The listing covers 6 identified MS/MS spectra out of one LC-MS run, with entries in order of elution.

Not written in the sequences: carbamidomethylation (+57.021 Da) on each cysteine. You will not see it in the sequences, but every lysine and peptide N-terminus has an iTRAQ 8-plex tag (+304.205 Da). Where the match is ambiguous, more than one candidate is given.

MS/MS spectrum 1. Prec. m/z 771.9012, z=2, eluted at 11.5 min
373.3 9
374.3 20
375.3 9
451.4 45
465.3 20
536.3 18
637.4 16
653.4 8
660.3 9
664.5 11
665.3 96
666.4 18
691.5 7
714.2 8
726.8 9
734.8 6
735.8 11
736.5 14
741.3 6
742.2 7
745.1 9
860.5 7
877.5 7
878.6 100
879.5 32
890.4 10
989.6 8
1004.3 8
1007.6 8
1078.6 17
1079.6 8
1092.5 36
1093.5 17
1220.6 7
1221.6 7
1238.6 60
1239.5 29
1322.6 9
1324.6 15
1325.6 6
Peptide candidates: {"CAEPGASDK": "almost certain"}
Bonds covered: 5 of 8
What each peak is: 451.4 -> y_1, 465.3 -> b_1, 536.3 -> b_2, 637.4 -> a_3, 653.4 -> y_3, 665.3 -> b_3, 666.4 -> b_3 13C, 860.5 -> y_6-H2O, 878.6 -> y_6, 879.5 -> y_6 13C, 890.4 -> b_6, 989.6 -> y_7-H2O, 1007.6 -> y_7, 1078.6 -> y_8, 1079.6 -> y_8 13C, 1092.5 -> b_8, 1093.5 -> b_8 13C

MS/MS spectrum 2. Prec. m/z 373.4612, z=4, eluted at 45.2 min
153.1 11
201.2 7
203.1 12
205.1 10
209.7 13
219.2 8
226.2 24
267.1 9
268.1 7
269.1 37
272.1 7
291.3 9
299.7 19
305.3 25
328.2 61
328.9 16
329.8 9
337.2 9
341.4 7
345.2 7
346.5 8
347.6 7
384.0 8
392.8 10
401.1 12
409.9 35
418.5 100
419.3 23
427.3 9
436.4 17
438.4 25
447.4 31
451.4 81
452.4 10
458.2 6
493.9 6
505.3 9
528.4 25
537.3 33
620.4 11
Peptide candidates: {"ISDSEGFK": "almost certain"}
Bonds covered: 7 of 7
What each peak is: 328.2 -> y_3^2, 345.2 -> b_4-H2O^2, 392.8 -> y_4^2, 409.9 -> b_5-H2O^2, 418.5 -> b_1, 419.3 -> b_1 13C, 436.4 -> y_5^2, 438.4 -> b_6-H2O^2, 447.4 -> b_6^2, 451.4 -> y_1, 452.4 -> y_1 13C, 493.9 -> y_6^2, 505.3 -> b_2, 537.3 -> y_7^2, 620.4 -> b_3

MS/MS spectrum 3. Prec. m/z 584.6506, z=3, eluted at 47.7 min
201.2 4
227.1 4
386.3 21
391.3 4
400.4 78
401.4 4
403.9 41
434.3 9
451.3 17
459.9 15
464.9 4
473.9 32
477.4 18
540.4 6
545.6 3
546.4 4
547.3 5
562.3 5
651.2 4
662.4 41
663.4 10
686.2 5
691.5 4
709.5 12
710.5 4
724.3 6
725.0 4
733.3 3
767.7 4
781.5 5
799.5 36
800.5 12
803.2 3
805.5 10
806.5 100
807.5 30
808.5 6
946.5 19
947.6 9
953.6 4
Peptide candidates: {"ELDHFPEEK": "almost certain"}
Bonds covered: 7 of 8
What each peak is: 391.3 -> b_4-H2O^2, 400.4 -> b_4^2, 403.9 -> y_4^2, 434.3 -> b_1, 451.3 -> y_1, 464.9 -> b_5-H2O^2, 473.9 -> b_5^2, 477.4 -> y_5^2, 547.3 -> b_2, 562.3 -> y_2-H2O, 662.4 -> b_3, 663.4 -> b_3 13C, 691.5 -> y_3-H2O, 709.5 -> y_3, 710.5 -> y_3 13C, 781.5 -> b_4-H2O, 799.5 -> b_4, 800.5 -> b_4 13C, 806.5 -> y_4, 807.5 -> y_4 13C, 946.5 -> b_5, 947.6 -> b_5 13C, 953.6 -> y_5

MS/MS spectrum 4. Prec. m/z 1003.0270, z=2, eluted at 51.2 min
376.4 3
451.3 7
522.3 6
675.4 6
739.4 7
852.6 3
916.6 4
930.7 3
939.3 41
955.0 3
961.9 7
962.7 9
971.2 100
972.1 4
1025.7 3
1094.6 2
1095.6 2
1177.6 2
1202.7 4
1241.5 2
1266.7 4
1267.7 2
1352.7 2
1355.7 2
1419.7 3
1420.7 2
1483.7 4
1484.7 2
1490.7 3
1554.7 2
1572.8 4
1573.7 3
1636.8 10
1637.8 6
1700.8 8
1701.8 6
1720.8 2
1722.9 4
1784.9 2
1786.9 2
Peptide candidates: {"AM(+15.99)TDLQNM(+15.99)LEAK": "highly likely"}
Bonds covered: 8 of 11
What each peak is: 376.4 -> b_1, 451.3 -> y_1, 522.3 -> y_2, 739.4 -> b_4, 852.6 -> b_5, 1025.7 -> y_6, 1094.6 -> b_7, 1241.5 -> b_8, 1266.7 -> y_8, 1267.7 -> y_8 13C, 1483.7 -> b_10, 1484.7 -> b_10 13C, 1554.7 -> b_11

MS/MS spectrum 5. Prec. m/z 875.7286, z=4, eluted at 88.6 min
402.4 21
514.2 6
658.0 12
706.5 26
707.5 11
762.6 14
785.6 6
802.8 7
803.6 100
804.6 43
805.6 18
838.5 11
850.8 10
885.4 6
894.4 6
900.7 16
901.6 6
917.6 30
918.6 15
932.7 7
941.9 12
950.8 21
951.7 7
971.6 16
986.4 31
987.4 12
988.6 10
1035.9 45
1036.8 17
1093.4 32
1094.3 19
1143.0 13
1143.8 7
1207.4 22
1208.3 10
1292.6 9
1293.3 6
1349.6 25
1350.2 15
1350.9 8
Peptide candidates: {"LAQAM(+15.99)ETALAHLESLAVDVEVANPPASK": "highly likely"}
Bonds covered: 12 of 27
What each peak is: 402.4 -> y_5^2, 706.5 -> y_4, 707.5 -> y_4 13C, 785.6 -> y_5-H2O, 803.6 -> y_5, 804.6 -> y_5 13C, 850.8 -> b_13^2, 894.4 -> b_14^2, 900.7 -> y_6-NH3, 901.6 -> y_6-NH3 13C, 917.6 -> y_6, 918.6 -> y_6 13C, 950.8 -> b_15^2, 971.6 -> y_7-NH3, 986.4 -> b_16^2, 988.6 -> y_7, 1035.9 -> b_17^2, 1093.4 -> b_18^2, 1143.0 -> b_19^2, 1207.4 -> b_20^2, 1292.6 -> b_22^2, 1349.6 -> b_23^2

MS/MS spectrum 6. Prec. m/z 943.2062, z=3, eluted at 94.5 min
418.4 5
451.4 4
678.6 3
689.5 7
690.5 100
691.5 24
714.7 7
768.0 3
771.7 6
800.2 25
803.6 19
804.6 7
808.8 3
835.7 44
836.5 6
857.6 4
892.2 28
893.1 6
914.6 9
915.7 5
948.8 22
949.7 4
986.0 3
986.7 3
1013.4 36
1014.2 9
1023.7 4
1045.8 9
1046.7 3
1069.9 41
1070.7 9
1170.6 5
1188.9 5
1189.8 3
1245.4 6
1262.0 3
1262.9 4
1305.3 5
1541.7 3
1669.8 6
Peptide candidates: {"LYNNITFEELGALLEIPAAK": "highly likely"}
Bonds covered: 11 of 19
What each peak is: 418.4 -> b_1, 451.4 -> y_1, 690.5 -> y_4, 691.5 -> y_4 13C, 771.7 -> b_10^2, 800.2 -> b_11^2, 803.6 -> y_5, 804.6 -> y_5 13C, 835.7 -> b_12^2, 892.2 -> b_13^2, 914.6 -> y_6-H2O, 948.8 -> b_14^2, 1013.4 -> b_15^2, 1023.7 -> b_6, 1045.8 -> y_7, 1046.7 -> y_7 13C, 1069.9 -> b_16^2, 1170.6 -> b_7, 1541.7 -> b_10, 1669.8 -> b_12

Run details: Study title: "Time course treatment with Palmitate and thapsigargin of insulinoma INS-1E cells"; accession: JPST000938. Sampled organism(s): Rattus rattus. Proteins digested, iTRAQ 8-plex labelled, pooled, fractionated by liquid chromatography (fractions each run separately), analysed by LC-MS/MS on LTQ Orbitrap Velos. Sample conditions: material: INS-1E insulinoma cells; strain: INS-1E. Proteins were cut into peptides with trypsin. Mass spectrometer LTQ Orbitrap Velos, fragmentation CID. Fragment m/z values are accurate only to about 0.5.